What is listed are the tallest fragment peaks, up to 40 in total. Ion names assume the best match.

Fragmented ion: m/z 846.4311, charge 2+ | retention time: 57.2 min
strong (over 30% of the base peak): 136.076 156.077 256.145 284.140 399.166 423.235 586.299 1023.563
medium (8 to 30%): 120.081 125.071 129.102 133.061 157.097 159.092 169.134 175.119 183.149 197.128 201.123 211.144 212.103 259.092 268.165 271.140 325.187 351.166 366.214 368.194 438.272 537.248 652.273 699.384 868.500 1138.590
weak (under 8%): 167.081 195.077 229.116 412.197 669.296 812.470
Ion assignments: 399.166: int PWD | 156.077: y1 | 1023.563: y9 | 423.235: y4 | 136.076: Imm-Y | 586.299: y5 | 256.145: int PW-CO | 284.140: int PW | 699.384: y6 | 366.214: y3 | 129.102: a2 | 325.187: int PNI | 271.140: b3 | 212.103: int NP | 1138.590: y10 | 159.092: Imm-W | 351.166: b4-NH3 | 438.272: int PNIL | 157.097: b2 | 268.165: int GPL | 183.149: int PL-CO | 537.248: b5-NH3 | 368.194: b4 | 211.144: int PL | 652.273: b6-NH3 | 669.296: b6 | 812.470: y7
Rank 1: VGNPWDPNILYGPLH (0.99)
Monoisotopic mass: 1690.8467 Da
Share of listed intensity explained: 84%
Bonds covered: 11 of 14
From protein: Alpha-aminoadipic semialdehyde dehydrogenase (Aldh7a1, Q9DBF1)
Residues: 359-373
Precursor neutral mass: 1690.848 Da
Order not fixed by the main ion series: V1-G2, P7-N8, P13-L14

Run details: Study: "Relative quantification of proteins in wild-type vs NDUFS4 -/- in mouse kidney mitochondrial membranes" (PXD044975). This one is from Mus musculus. Recorded for this sample: material: kidney mitochondrial membranes; genotype: wild type; health: healthy; time: age 4-5 weeks. The digest was prepared with trypsin. Setup: Q Exactive HF, HCD.